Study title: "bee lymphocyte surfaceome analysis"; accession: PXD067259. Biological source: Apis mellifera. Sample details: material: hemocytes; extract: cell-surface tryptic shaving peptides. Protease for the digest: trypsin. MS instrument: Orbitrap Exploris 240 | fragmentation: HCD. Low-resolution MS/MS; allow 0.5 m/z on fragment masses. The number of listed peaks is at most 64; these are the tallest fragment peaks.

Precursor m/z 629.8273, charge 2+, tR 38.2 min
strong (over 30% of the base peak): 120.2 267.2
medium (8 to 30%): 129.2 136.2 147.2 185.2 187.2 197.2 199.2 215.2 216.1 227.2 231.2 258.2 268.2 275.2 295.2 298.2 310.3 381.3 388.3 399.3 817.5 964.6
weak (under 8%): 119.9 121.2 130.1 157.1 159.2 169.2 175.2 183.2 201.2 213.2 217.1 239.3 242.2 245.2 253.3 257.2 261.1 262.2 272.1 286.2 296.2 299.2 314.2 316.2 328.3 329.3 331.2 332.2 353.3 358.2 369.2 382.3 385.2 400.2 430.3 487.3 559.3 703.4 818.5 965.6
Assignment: FFFNSEVLQK
Conf.: 99%
Modifications: none
Calculated monoisotopic mass: 1257.6394 Da
Share of listed intensity explained: 25%
Bond coverage: 7 of 9
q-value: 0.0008
Source protein: Hexamerin 70a (Hex70a, A0A8U0WQF3)
Organism: Apis mellifera
Observed mass: 1257.640 Da
Cleavage: one end was not made by the enzyme
Order taken from the database: S5-E6
Labelled peaks:
- y1, 147.2
- y2, 275.2
- y3, 388.3
- y4, 487.3
- y6, 703.4
- y7, 817.5
- y8, 964.6
- b2, 295.2
- y1-H2O, 129.2
- y2-H2O, 257.2
- y2-NH3, 258.2
- a2, 267.2
- y7 isotope, 818.5
- y8 isotope, 965.6